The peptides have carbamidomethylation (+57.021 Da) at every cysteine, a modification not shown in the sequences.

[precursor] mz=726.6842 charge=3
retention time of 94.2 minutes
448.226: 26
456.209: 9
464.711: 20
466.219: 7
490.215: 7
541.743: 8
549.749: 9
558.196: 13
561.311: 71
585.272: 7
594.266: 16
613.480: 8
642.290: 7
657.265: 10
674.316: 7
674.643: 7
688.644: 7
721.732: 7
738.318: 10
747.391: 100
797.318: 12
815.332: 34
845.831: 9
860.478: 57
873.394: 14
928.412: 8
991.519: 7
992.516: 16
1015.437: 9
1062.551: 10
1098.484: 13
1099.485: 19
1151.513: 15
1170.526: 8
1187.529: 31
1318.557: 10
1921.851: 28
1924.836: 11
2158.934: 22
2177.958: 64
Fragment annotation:
448.226  y3
464.711  b9^2+
549.749  b11-18^2+
558.196  b5
561.311  y4
585.272  b12-18^2+
594.266  b12^2+
657.265  b6
747.391  y5
797.318  b8-18
815.332  b8
860.478  y6
928.412  b9
991.519  y7
1015.437  b10
1062.551  y8
1098.484  b11-18
1187.529  b12
1318.557  b13
Assignment: DSMSHVGTLSTAMLWLWSR (confidence 0.99)
Theoretical neutral mass: 2177.0398 Da; Precursor error: -4.1 ppm; Bonds covered: 11 of 18

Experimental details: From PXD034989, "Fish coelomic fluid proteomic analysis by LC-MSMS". Digestion was done with trypsin. Mass spectrometer used: timsTOF Pro.